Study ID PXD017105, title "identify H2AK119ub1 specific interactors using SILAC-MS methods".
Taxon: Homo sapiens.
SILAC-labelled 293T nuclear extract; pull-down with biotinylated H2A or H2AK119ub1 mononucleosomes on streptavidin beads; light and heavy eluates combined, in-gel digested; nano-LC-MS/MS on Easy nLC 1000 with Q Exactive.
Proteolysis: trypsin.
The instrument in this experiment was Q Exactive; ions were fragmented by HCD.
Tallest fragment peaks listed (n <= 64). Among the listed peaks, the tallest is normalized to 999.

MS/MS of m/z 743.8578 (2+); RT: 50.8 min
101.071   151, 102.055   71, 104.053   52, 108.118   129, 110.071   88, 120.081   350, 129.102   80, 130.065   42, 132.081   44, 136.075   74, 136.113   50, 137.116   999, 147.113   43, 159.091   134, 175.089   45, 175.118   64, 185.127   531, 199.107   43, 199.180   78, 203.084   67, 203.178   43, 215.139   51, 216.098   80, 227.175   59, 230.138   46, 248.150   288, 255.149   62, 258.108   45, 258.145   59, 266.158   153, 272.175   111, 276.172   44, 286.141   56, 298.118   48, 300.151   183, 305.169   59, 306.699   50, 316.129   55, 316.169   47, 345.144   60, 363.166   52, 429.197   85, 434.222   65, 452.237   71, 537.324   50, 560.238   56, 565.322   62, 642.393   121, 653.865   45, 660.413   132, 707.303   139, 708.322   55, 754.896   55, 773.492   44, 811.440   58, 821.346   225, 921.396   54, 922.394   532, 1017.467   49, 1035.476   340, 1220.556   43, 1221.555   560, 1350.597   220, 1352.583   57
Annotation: Imm-E = 102.055, Imm-M = 104.053, Imm-F = 120.081, Imm-W = 159.091, y1 = 185.127, int(LT) = 215.139, int(TN) = 216.098, b2-H2O = 248.150, b2 = 266.158, int(EW-H2O) = 298.118, y2 = 300.151, int(EW) = 316.129, int(TNF) = 363.166, y3 = 429.197, b3-H2O = 434.222, b3 = 452.237, a4 = 537.324, y4 = 560.238, b4 = 565.322, y5 = 707.303, y6 = 821.346, y7 = 922.394, y8-H2O = 1017.467, y8 = 1035.476, y9 = 1221.555, y10 = 1350.597
Proposed peptide: K[+8.0142]EWLTNFMEDR[+10.0083]
Posterior probability: 0.99
Modifications: a heavy SILAC label on K1 and a heavy SILAC label on R11
Calculated mass: 1485.7041 Da
Explained intensity: 57%
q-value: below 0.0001
Neutral mass: 1485.701 Da
Order not shown by the fragments: none